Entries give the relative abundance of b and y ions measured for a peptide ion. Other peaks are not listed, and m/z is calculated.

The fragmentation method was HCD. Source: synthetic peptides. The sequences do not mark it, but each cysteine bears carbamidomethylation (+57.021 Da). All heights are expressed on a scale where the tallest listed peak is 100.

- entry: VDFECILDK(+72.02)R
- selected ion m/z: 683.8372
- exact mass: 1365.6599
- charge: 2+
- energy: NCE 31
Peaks
(1005.5034 5) [y7]
(877.4124 7) [b7]
(876.4608 2) [y6]
(716.4301 26) [y5]
(634.3030 1) [y9++]
(603.3461 42) [y4]
(576.7896 8) [y8++]
(490.2620 33) [y3]
(375.2350 59) [y2]
(362.1711 15) [b3]
(215.1026 90) [b2]
(175.1190 100) [y1]
$$$$

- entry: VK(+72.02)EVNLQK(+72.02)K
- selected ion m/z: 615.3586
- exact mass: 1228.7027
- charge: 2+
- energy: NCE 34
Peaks
(1130.6416 23) [y8]
(930.5255 100) [y7]
(801.4828 27) [y6]
(702.4145 35) [y5]
(588.3715 19) [y4]
(565.8244 15) [y8++]
(475.2875 11) [y3]
(429.2344 35) [b3]
(347.2289 53) [y2]
(300.1918 50) [b2]
(147.1128 89) [y1]
$$$$

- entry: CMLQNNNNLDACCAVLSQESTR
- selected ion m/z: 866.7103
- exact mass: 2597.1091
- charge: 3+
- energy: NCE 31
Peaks
(1496.6469 6) [y13]
(1448.5715 1) [b12]
(1381.6199 6) [y12]
(1310.5828 1) [y11]
(1288.5409 6) [b11]
(1217.5038 10) [b10]
(1150.5521 23) [y10]
(1102.4768 7) [b9]
(990.5214 29) [y9]
(989.3928 20) [b8]
(919.4843 52) [y8]
(875.3499 4) [b7]
(820.4159 87) [y7]
(761.3069 6) [b6]
(707.3318 100) [y6]
(647.2640 5) [b5]
(620.2998 24) [y5]
(533.2211 11) [b4]
(495.7644 2) [y9++]
(492.2412 10) [y4]
(460.2458 24) [y8++]
(410.7116 2) [y7++]
(405.1625 18) [b3]
(363.1987 27) [y3]
(292.0784 20) [b2]
(276.1666 17) [y2]
(182.1030 1) [y3++]
(175.1190 29) [y1]
$$$$

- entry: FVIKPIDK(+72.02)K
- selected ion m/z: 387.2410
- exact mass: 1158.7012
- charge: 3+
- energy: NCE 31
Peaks
(913.5717 1) [y7]
(800.4876 9) [y6]
(698.4600 1) [b6]
(672.3926 100) [y5]
(585.3759 1) [b5]
(575.3399 6) [y4]
(506.8237 7) [y8++]
(488.3231 1) [b4]
(462.2558 13) [y3]
(457.2895 9) [y7++]
(400.7475 21) [y6++]
(347.2289 28) [y2]
(336.7000 18) [y5++]
(247.1441 12) [b2]
(174.1181 1) [y2++]
(147.1128 4) [y1]
$$$$

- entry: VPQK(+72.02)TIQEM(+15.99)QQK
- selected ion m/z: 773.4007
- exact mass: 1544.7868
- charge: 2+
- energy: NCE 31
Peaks
(1399.6886 1) [b11]
(1349.6730 6) [y10]
(1221.6144 20) [y9]
(1143.5714 3) [b9]
(1021.4983 36) [y8]
(996.5360 5) [b8]
(920.4506 18) [y7]
(867.4935 1) [b7]
(807.3665 28) [y6]
(739.4349 9) [b6]
(723.8665 100) [y11++]
(679.3079 14) [y5]
(675.3401 9) [y10++]
(626.3508 9) [b5]
(611.3108 1) [y9++]
(572.2894 2) [b9++]
(550.2654 11) [y4]
(525.3031 20) [b4]
(511.2528 1) [y8++]
(498.7717 3) [b8++]
(434.2504 2) [b7++]
(403.2299 6) [y3]
(325.1870 16) [b3]
(275.1714 11) [y2]
(197.1284 22) [b2]
(147.1128 31) [y1]
$$$$

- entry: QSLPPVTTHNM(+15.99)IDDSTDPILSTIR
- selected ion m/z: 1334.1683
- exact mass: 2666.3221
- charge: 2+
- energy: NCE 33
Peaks
(1335.6726 68) [b12]
(426.2347 20) [b4]
(329.1819 20) [b3]
(288.2030 100) [y2]
(216.0979 41) [b2]
(175.1190 99) [y1]
$$$$

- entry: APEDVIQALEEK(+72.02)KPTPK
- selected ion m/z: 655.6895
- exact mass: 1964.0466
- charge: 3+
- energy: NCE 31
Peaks
(1453.8260 4) [y12]
(1340.7421 7) [y11]
(1212.6835 23) [y10]
(1141.6464 6) [y9]
(1066.5415 7) [b10]
(1028.5623 24) [y8]
(947.5120 2) [y16++]
(898.9857 43) [y15++]
(861.4514 100) [b15++]
(834.4644 16) [y14++]
(824.4149 15) [b8]
(770.4771 13) [y6]
(753.3777 32) [b7]
(727.4167 9) [y12++]
(670.8746 22) [y11++]
(625.3192 7) [b6]
(606.8453 8) [y10++]
(571.3268 34) [y9++]
(570.3610 22) [y5]
(514.7848 10) [y8++]
(512.2351 10) [b5]
(442.2660 30) [y4]
(413.1667 12) [b4]
(385.7422 3) [y6++]
(298.1397 19) [b3]
(244.1656 33) [y2]
(169.0972 40) [b2]
(147.1128 44) [y1]
$$$$

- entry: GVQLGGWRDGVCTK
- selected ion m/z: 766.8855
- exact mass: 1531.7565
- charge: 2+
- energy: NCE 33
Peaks
(1376.6740 2) [y12]
(1248.6154 45) [y11]
(1135.5312 100) [y10]
(1078.5099 2) [y9]
(688.8406 3) [y12++]
(624.8113 6) [y11++]
(568.2693 14) [y10++]
(455.2613 1) [b5]
(398.2398 27) [b4]
(285.1557 94) [b3]
(157.0972 20) [b2]
(147.1128 4) [y1]
$$$$

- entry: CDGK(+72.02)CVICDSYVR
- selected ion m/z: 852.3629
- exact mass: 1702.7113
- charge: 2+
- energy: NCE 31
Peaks
(1543.6880 7) [y12]
(905.3856 2) [b7]
(799.3403 4) [y6]
(533.2025 5) [b4]
(524.2827 52) [y4]
(437.2507 23) [y3]
(333.0863 51) [b3]
(274.1874 17) [y2]
(175.1190 100) [y1]
$$$$

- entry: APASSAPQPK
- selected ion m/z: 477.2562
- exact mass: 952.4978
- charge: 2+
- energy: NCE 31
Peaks
(882.4680 5) [y9]
(785.4152 76) [y8]
(714.3781 51) [y7]
(627.3461 42) [y6]
(582.2882 6) [b7]
(540.3140 14) [y5]
(485.2354 2) [b6]
(441.7376 100) [y9++]
(414.1983 8) [b5]
(327.1663 15) [b4]
(244.1656 33) [y2]
(240.1343 17) [b3]
(169.0972 90) [b2]
(147.1128 43) [y1]
$$$$

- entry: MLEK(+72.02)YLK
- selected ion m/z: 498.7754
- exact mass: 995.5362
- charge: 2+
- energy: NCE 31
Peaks
(865.5029 58) [y6]
(850.4379 1) [b6]
(752.4189 100) [y5]
(737.3538 3) [b5]
(623.3763 30) [y4]
(574.2905 6) [b4]
(433.2551 7) [y6++]
(423.2602 20) [y3]
(376.7131 2) [y5++]
(374.1744 6) [b3]
(260.1969 13) [y2]
(245.1318 24) [b2]
(147.1128 36) [y1]
$$$$

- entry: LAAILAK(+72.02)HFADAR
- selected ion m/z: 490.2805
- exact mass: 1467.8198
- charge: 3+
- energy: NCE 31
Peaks
(1213.6688 1) [y10]
(1100.5847 12) [y9]
(987.5007 22) [y8]
(916.4636 17) [y7]
(890.5458 1) [b8]
(753.4869 1) [b7]
(716.3475 33) [y6]
(678.3751 25) [y12++]
(642.8566 28) [y11++]
(612.3428 1) [b11++]
(607.3380 20) [y10++]
(579.2885 28) [y5]
(550.7960 42) [y9++]
(519.3107 1) [b9++]
(494.2540 25) [y8++]
(458.7354 14) [y7++]
(432.2201 8) [y4]
(377.2471 1) [b7++]
(369.2496 10) [b4]
(361.1830 12) [y3]
(358.6774 12) [y6++]
(256.1656 33) [b3]
(246.1561 100) [y2]
(185.1284 67) [b2]
(181.0951 1) [y3++]
(175.1190 19) [y1]
$$$$

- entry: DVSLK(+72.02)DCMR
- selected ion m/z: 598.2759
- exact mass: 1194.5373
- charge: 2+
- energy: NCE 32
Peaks
(1080.5176 1) [y8]
(890.3924 1) [b7]
(730.3618 3) [b6]
(615.3348 1) [b5]
(581.2170 2) [y4]
(466.1901 1) [y3]
(447.7122 3) [y6++]
(415.2187 9) [b4]
(306.1594 8) [y2]
(302.1347 49) [b3]
(215.1026 100) [b2]
(175.1190 46) [y1]
$$$$